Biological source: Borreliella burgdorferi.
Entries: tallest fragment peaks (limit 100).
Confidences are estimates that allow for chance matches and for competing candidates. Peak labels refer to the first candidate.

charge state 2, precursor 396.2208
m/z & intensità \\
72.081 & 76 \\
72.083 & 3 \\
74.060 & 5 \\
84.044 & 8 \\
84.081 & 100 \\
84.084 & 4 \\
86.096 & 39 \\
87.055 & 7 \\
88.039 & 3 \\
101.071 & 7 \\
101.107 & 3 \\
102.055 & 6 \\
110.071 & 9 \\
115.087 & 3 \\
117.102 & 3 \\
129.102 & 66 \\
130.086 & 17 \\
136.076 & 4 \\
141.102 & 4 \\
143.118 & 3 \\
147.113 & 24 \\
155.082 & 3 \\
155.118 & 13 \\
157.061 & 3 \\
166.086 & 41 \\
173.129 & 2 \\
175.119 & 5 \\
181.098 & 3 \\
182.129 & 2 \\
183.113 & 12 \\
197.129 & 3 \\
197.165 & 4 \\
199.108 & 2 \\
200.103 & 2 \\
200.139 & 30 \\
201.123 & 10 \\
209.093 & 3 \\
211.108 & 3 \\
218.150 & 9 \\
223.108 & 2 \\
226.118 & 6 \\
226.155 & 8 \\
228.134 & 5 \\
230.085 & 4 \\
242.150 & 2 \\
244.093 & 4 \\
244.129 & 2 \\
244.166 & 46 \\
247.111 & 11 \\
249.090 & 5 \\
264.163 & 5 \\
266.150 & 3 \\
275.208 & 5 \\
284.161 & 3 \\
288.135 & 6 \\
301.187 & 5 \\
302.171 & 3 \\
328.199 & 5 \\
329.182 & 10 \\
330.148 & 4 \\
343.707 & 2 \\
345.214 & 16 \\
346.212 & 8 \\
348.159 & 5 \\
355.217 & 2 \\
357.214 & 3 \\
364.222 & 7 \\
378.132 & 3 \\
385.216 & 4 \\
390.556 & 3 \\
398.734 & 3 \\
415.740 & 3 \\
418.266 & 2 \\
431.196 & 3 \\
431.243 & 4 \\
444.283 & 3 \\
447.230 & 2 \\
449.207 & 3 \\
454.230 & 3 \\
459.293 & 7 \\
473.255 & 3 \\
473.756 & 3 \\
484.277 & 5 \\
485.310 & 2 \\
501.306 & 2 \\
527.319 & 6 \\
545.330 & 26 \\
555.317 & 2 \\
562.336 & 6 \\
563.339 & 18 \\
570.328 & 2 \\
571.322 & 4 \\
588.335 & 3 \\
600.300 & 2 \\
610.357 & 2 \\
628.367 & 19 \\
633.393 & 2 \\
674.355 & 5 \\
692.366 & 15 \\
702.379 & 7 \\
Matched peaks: y1 +K = 147.113 | y2 +P = 244.166 | y3 +T = 345.214 | y4 +V = 444.283 | y5 +T = 545.330 | y6 +M[Oxidation] = 692.366 | b2 +VM[Oxidation] = 247.111 | b3 +T = 348.159 | b4 +V = 447.230 | y1-H2O = 129.102 | y1-NH3 = 130.086 | y2-H2O = 226.155 | y5-H2O = 527.319 | y5-H2O++ = 264.163 | y6-CH4SO = 628.367 | y6-H2O = 674.355 | b2-CH4SO = 183.113 | b3-CH4SO = 284.161 | b3-H2O = 330.148 | b5-CH4SO = 484.277 | prec-CH4SO++ = 364.222 | internal TVT = 302.171 | internal M[Oxidation]TVT = 449.207 | immonium V = 72.081 | immonium T = 74.060 | immonium K-NH3 = 84.081 | immonium K = 101.107 | y3 13C = 346.212
Peptide call: VM[Oxidation]TVTPK - high
Calculated mass: 790.4259 Da
Precursor error: +1.5 ppm
Order not fixed by the main ion series: none